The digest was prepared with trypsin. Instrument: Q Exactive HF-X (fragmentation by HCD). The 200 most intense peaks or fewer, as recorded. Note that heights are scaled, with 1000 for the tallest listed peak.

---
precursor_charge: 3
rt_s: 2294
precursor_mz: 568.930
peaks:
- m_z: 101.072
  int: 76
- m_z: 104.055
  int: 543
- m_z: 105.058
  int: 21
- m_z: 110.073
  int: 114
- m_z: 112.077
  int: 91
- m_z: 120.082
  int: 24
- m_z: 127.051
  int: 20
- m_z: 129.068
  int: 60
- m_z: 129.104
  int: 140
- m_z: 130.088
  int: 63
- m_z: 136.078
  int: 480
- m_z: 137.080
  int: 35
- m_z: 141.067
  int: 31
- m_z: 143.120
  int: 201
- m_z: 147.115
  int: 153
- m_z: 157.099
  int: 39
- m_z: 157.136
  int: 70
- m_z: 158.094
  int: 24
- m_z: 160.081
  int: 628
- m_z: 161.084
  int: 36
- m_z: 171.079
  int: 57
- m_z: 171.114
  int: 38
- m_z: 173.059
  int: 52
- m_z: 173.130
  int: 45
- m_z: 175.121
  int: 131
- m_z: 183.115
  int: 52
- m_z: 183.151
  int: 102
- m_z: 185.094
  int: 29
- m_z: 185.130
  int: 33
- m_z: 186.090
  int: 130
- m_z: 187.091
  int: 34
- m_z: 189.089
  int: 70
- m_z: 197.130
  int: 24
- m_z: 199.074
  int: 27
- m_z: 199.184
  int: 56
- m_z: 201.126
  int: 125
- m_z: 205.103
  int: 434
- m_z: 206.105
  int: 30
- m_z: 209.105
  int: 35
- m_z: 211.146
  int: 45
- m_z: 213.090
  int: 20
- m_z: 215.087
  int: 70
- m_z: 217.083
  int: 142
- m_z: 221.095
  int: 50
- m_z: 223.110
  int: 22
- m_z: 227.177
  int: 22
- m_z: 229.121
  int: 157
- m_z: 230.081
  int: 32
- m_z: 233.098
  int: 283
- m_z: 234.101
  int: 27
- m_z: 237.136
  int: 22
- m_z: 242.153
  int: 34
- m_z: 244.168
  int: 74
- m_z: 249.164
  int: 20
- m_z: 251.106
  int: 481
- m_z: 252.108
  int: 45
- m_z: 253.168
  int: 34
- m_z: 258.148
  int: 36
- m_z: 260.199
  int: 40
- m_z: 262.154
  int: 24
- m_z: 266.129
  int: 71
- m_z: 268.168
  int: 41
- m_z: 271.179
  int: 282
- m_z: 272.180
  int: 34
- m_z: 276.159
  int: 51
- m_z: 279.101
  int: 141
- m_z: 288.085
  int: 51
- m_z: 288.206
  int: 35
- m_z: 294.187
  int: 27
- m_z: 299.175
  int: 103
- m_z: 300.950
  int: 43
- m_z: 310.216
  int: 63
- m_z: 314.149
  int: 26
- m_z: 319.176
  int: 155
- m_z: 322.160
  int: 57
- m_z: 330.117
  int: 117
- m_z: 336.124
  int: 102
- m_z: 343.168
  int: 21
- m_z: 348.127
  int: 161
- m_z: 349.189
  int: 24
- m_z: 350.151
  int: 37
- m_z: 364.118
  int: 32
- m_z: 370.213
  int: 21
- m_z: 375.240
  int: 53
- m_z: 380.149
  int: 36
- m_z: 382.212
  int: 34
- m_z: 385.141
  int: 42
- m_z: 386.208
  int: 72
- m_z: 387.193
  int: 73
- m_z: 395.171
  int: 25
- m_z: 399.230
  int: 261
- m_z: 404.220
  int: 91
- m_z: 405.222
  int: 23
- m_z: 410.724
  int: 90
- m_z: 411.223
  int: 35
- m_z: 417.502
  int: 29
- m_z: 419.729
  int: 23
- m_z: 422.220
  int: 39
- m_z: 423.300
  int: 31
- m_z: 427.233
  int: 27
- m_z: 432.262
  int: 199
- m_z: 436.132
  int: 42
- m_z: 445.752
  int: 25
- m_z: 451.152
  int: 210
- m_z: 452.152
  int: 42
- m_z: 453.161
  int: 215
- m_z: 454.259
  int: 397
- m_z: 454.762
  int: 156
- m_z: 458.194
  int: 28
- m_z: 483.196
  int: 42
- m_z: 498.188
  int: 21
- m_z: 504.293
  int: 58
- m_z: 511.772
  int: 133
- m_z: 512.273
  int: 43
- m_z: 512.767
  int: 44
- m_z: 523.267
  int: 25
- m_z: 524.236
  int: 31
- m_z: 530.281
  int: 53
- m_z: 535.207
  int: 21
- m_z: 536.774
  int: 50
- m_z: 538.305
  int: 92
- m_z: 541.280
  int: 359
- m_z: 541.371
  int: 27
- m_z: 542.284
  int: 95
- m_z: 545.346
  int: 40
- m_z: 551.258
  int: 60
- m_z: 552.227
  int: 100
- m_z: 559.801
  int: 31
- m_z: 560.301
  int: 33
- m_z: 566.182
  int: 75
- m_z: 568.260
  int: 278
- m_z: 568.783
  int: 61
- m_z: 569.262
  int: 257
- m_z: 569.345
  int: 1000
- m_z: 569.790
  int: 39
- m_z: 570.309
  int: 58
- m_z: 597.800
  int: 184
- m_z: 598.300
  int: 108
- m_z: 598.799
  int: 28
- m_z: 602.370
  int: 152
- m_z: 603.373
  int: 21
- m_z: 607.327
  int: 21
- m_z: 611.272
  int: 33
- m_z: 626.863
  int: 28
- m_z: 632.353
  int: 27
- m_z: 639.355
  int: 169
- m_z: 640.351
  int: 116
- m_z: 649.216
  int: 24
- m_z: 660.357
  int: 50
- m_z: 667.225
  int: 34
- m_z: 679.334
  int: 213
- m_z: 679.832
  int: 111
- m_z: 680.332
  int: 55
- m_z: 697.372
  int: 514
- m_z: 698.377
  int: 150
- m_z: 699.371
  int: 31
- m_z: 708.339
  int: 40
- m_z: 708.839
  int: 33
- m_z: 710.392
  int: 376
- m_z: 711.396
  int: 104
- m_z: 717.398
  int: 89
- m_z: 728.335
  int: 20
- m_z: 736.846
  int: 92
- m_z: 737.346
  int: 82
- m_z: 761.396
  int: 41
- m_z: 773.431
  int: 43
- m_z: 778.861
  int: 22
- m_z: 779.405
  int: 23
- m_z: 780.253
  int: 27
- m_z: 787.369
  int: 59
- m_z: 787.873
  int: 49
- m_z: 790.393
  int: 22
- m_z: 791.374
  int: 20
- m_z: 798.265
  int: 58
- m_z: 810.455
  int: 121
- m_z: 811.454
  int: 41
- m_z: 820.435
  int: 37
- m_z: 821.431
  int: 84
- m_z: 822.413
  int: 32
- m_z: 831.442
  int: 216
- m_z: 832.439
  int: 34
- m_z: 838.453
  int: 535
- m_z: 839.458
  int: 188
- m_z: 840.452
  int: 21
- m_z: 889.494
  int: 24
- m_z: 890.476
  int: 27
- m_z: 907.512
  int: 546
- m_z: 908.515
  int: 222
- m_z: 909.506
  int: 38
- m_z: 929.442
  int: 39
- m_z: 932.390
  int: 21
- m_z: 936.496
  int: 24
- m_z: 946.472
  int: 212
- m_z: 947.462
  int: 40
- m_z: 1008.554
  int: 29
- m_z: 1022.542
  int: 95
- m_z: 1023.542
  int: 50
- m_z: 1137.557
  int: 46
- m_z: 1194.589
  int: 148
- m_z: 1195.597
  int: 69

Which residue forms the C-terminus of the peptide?
Lysine [K].

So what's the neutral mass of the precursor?
Result 1703.768 Da; calc: (m/z − 1.00728) × 3.

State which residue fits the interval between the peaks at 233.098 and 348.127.
gap=115.029; residue=aspartate (D); residue mass=115.027

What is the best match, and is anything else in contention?
MTDYGDDPLGVHQEK
Conf.: very strong
Lower-ranked matches: none in contention

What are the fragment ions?
907.512 (y8); 104.055 (immonium M); 697.372 (y6); 251.106 (int DY-CO); 136.078 (immonium Y); 205.103 (a2); 454.259 (y8^2+); 541.280 (y4); 233.098 (b2); 908.515 (y8 M+1); 679.334 (y12^2+); 451.152 (int DYGD); 143.120 (int LG-CO); 597.800 (y11^2+); 348.127 (b3); 454.762 (y8^2+ M+1); 147.115 (y1); 698.377 (y6 M+1); 1194.589 (y11); 217.083 (int TD); 279.101 (int DY); 129.104 (y1-H2O); 511.772 (y9^2+); 810.455 (y7); 330.117 (b3-H2O); 110.073 (immonium H); 679.832 (y12^2+ M+1); 598.300 (y11^2+ M+1); 336.124 (int DYG); 183.151 (int PL-CO); 1022.542 (y9); 542.284 (y4 M+1); 736.846 (y13^2+); 404.220 (y3); 737.346 (y13^2+ M+1); 101.072 (immonium Q); 387.193 (y3-NH3); 386.208 (y3-H2O); 266.129 (int HQ); 189.089 (int TD-CO); 215.087 (b2-H2O); 1195.597 (y11 M+1); 130.088 (y1-NH3); 787.369 (y14^2+); 798.265 (b7); 680.332 (y12^2+ M+2); 173.059 (int GD); 288.085 (int GDD); 276.159 (y2); 221.095 (int YG); 1023.542 (y9 M+1); 787.873 (y14^2+ M+1); 252.108 (int DY-CO M+1); 211.146 (int PL); 512.273 (y9^2+ M+1); 452.152 (int DYGD M+1); 385.141 (int GDDP); 811.454 (y7 M+1); 268.168 (int PLG); 157.099 (int GV); 422.220 (int GVHQ); 171.114 (int LG); 380.149 (int TDY); 258.148 (y2-H2O); 137.080 (immonium Y M+1); 206.105 (a2 M+1); 185.094 (int DP-CO); 598.799 (y11^2+ M+2); 234.101 (b2 M+1); 199.074 (int TD-H2O); 523.267 (y4-H2O); 395.171 (int HQE); 349.189 (y6^2+); 889.494 (y8-H2O); 405.222 (y3 M+1); 778.861 (y14-NH3^2+); 237.136 (int VH); 105.058 (immonium M M+1); 213.090 (int DP); 728.335 (y13-NH3^2+)
Probable co-eluting peptide: GAGIQATYTVR (2+), giving 129.068 (b2); 175.121 (y1); 186.090 (b3); 299.175 (b4); 375.240 (y3); 427.233 (b5); 538.305 (y4); 639.355 (y5); 710.392 (y6); 838.453 (y7); 1008.554 (y9)